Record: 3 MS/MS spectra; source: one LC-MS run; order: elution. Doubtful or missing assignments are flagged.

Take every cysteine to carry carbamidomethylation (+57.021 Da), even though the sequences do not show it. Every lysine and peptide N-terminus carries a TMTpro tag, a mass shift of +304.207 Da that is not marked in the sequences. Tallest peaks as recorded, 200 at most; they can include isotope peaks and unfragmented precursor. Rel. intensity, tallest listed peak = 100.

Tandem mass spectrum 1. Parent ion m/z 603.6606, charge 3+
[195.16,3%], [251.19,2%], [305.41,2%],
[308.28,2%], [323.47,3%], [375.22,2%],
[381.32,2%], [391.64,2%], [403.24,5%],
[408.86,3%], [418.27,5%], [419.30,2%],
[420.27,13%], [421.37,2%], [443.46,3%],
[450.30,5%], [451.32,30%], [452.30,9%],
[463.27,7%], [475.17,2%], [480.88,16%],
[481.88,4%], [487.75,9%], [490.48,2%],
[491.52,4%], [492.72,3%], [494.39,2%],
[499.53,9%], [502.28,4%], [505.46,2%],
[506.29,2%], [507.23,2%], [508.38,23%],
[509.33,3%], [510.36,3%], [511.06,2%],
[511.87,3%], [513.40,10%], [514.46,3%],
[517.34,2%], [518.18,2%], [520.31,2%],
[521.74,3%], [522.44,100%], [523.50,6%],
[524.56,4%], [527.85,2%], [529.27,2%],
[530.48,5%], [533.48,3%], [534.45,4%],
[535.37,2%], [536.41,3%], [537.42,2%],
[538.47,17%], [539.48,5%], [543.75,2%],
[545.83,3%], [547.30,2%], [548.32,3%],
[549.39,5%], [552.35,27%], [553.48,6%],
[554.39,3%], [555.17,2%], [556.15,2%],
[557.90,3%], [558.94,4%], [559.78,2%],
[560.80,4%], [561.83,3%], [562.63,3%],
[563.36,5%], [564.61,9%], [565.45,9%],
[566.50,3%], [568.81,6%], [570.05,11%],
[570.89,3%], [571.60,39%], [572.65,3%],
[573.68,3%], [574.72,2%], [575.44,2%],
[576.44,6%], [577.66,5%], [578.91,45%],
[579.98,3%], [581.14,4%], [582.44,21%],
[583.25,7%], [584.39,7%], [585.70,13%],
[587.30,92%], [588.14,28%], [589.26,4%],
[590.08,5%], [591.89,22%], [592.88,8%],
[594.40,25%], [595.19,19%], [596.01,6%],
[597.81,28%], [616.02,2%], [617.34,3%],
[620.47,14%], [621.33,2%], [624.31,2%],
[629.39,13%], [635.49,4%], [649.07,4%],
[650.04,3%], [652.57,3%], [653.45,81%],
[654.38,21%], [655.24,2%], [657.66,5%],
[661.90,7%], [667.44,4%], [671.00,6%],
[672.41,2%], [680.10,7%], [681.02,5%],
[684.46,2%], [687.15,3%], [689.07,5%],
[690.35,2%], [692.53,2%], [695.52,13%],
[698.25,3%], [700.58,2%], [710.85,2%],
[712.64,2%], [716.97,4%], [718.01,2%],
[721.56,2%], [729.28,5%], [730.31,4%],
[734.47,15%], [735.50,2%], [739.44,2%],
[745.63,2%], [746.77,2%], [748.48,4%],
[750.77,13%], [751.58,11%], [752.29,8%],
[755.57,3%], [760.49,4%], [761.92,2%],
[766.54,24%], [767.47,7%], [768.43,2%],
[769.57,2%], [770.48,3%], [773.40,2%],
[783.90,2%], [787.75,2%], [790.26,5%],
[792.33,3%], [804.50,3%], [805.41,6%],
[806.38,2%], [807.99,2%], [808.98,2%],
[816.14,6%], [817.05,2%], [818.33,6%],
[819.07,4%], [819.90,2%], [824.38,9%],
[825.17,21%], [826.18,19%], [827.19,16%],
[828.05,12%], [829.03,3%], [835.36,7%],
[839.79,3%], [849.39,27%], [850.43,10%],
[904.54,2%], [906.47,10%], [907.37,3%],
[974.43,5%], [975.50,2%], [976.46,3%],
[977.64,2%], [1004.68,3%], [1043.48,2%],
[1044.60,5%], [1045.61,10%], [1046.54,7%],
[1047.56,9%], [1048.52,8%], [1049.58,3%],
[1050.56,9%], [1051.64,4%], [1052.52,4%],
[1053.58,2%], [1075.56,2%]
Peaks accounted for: 451.32 -> y1 +K, 552.35 -> y2 +T, 653.45 -> y3 +T, 766.54 -> y4 +I, 480.88 -> y6^2+ +GH, 538.47 -> y7^2+ +N(deam), 695.52 -> y10^2+ +GQE, 420.27 -> b1 +D, 734.47 -> b4 +GQE, 849.39 -> b5 +N(deam), 906.47 -> b6 +G, 522.44 -> b7^2+ +H, 578.91 -> b8^2+ +I, 629.39 -> b9^2+ +T, 587.30 -> b3-H2O, 513.40 -> b7-H2O^2+, 620.47 -> b9-H2O^2+, 597.81 -> precursor-H2O^3+, 421.37 -> b1 iso1, 553.48 -> y2 iso1, 588.14 -> b3-H2O iso1, 654.38 -> y3 iso1, 735.50 -> b4 iso1, 767.47 -> y4 iso1, 850.43 -> b5 iso1, 907.37 -> b6 iso1
Top hit: DGQEN(deam)GHITTK 99%
Neutral mass: 1807.960 Da

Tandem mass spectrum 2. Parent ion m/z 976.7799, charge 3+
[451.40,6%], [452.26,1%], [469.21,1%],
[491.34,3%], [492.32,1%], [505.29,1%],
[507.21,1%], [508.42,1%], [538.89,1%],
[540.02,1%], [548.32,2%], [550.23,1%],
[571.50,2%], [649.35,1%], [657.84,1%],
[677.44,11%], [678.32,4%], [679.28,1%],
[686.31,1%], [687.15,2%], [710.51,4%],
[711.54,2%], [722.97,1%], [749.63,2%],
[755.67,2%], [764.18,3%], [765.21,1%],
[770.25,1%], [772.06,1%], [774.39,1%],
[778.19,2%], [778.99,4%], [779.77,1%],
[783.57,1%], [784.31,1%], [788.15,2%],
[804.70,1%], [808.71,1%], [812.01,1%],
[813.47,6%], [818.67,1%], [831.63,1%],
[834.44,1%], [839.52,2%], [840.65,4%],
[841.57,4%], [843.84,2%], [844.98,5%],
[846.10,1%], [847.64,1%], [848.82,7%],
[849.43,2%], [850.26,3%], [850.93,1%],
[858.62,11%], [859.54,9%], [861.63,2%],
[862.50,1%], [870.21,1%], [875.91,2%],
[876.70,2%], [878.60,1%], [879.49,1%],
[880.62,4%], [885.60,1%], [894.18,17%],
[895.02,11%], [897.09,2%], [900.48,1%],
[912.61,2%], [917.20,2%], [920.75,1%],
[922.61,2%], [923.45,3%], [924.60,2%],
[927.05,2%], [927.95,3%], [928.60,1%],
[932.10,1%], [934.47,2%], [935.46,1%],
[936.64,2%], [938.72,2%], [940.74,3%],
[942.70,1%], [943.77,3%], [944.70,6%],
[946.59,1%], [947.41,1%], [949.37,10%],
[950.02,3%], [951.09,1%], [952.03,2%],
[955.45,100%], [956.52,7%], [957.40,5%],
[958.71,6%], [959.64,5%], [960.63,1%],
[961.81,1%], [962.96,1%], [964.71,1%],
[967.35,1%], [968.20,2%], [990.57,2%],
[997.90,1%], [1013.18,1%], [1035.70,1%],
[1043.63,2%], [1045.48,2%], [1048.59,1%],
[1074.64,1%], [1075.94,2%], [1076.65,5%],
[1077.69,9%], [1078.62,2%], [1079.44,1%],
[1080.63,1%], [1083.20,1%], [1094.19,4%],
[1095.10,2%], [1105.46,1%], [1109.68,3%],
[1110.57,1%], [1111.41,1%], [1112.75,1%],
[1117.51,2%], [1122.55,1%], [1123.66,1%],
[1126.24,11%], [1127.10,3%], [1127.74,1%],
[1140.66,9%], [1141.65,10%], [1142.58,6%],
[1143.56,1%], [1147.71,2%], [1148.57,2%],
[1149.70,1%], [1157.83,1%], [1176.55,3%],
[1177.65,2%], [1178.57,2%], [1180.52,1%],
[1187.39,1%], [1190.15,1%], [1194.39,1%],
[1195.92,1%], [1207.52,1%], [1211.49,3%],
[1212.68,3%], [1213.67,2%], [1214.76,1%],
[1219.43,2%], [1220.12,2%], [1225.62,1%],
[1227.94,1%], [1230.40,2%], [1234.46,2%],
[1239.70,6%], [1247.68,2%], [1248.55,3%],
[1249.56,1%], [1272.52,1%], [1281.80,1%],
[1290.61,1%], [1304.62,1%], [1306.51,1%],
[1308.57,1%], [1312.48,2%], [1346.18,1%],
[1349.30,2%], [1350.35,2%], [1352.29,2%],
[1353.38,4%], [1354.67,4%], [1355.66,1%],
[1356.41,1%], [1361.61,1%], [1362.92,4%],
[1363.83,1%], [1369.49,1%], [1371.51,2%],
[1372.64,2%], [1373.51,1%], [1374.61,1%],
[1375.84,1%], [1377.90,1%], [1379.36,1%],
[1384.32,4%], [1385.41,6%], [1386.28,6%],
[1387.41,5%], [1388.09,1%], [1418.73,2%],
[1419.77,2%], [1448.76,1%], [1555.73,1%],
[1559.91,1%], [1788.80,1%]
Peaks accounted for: 451.40 -> y1 +K, 710.51 -> y3 +CV, 839.52 -> y4 +E, 1043.63 -> y6 +GM(ox), 1140.66 -> y7 +P, 840.65 -> y13^2+, 491.34 -> b2 +GE, 677.44 -> b4 +GE, 1176.55 -> b10, 1247.68 -> b11 +A, 858.62 -> b16^2+, 894.18 -> b17^2+ +A, 1354.67 -> y9-NH3, 452.26 -> y1 iso1, 492.32 -> b2 iso1, 678.32 -> b4 iso1, 711.54 -> y3 iso1, 1177.65 -> b10 iso1, 1355.66 -> y9-NH3 iso1
Top hit: GEGEPCGGGAAGGGHCAPGM(ox)ECVK isolated at M+2 65% / GEGEPCGGGAAGGGHCAP(ox)GMECVK isolated at M+2 35%
Positional isomers that this scan does not fully resolve.
Neutral mass: 2927.318 Da (M+2 peak)

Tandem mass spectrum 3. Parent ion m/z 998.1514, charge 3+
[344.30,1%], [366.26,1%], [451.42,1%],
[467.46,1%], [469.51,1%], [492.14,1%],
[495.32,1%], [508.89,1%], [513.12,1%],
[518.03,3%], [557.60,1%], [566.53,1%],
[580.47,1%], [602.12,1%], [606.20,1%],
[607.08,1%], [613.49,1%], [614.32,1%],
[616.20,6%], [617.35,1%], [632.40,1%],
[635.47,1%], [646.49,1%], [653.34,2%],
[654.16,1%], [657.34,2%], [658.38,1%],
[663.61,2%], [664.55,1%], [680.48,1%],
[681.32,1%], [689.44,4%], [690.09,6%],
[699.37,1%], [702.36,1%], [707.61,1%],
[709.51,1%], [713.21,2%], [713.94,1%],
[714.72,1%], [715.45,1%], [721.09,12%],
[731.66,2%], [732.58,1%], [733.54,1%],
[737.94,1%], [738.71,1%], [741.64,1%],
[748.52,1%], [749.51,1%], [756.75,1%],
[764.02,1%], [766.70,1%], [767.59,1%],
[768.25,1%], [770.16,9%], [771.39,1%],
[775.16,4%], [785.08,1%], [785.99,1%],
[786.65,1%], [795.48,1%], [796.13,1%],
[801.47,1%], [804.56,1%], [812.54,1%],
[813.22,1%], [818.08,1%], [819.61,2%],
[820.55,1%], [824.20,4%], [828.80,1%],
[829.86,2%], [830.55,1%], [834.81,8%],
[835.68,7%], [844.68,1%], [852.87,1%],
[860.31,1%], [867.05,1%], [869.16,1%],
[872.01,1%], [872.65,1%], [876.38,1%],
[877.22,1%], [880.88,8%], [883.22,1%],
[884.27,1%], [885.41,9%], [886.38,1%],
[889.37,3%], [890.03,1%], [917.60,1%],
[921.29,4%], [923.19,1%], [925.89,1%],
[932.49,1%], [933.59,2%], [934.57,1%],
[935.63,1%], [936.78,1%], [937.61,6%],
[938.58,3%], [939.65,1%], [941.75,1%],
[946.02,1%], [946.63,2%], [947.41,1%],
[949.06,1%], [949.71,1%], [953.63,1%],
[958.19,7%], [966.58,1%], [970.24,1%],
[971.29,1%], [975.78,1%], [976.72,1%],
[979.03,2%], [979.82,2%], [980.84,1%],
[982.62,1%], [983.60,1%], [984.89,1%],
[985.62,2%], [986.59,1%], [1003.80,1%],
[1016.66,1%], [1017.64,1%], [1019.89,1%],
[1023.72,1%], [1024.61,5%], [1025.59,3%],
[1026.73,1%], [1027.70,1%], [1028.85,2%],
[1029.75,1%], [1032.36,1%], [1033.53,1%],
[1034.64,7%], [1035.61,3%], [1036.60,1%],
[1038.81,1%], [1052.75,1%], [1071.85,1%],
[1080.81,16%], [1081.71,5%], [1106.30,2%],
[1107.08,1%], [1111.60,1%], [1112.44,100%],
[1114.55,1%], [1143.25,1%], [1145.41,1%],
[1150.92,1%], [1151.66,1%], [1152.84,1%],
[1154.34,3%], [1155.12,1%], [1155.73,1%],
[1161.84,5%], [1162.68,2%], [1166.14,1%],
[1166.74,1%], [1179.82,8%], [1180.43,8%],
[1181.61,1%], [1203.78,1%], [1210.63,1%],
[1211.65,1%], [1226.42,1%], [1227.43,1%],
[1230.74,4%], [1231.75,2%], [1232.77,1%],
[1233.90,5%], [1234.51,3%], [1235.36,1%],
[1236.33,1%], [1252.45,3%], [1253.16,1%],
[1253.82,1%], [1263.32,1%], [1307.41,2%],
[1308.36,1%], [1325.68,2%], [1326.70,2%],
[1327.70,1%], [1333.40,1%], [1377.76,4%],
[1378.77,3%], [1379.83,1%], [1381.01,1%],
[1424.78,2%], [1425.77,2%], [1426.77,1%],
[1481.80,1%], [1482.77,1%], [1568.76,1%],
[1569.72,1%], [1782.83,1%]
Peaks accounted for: 937.61 -> y5, 1024.61 -> y6 +S, 1179.82 -> y18^2+, 1424.78 -> b10, 770.16 -> b12^2+ +GG, 834.81 -> b13^2+ or y12^2+, 938.58 -> y5 iso1, 1025.59 -> y6 iso1, 1425.77 -> b10 iso1
Top hit: TN(deam)NIAYEDVVGGEDWSPMEEK 25% / TNN(deam)IAYEDVVGGEDWSPMEEK 25%
Positional isomers that this scan does not fully resolve.
Neutral mass: 2991.432 Da

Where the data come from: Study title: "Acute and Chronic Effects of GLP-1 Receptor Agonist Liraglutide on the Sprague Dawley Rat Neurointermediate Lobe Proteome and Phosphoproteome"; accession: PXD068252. Species: Rattus norvegicus. Recorded for this sample: material: neurointermediate lobe of pituitary; strain: Sprague Dawley; fraction: 12. Proteolytic enzyme: trypsin. Spectra from Orbitrap Fusion Lumos, fragmentation method CID. MS2 resolution: low (0.5 m/z tolerance).